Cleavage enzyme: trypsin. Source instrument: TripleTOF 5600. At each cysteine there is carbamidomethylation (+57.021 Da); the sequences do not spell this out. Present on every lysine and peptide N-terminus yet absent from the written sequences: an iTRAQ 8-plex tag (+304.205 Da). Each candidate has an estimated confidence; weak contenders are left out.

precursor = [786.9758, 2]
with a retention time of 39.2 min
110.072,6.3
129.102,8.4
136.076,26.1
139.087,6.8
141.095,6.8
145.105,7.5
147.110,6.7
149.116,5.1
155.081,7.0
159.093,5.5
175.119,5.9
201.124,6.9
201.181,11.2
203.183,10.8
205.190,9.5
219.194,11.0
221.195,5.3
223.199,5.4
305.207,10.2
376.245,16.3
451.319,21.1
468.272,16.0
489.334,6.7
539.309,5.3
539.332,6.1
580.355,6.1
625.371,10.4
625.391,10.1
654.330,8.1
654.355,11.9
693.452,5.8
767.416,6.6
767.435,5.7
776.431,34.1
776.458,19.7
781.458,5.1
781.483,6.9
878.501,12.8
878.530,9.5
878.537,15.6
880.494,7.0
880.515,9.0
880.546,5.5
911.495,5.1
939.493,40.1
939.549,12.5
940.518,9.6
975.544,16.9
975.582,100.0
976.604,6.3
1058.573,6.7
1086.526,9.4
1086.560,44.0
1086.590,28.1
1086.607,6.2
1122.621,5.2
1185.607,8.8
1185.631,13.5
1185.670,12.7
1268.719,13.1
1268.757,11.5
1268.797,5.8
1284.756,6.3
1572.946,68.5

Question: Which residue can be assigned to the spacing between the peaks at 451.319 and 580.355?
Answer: Taking the difference yields 129.036, in agreement with glutamate (E), residue mass 129.043.

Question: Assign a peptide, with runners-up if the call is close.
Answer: YADLLLEK
Confidence in the match: very high, 99%

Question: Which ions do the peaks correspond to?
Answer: y1 +K = 451.319, y2 +E = 580.355, b1 +Y = 468.272, b2 +A = 539.309, b3 +D = 654.330, b4 +L = 767.416, b5 +L = 880.515, b7 +LE = 1122.621, b6-H2O = 975.582, immonium Y = 136.076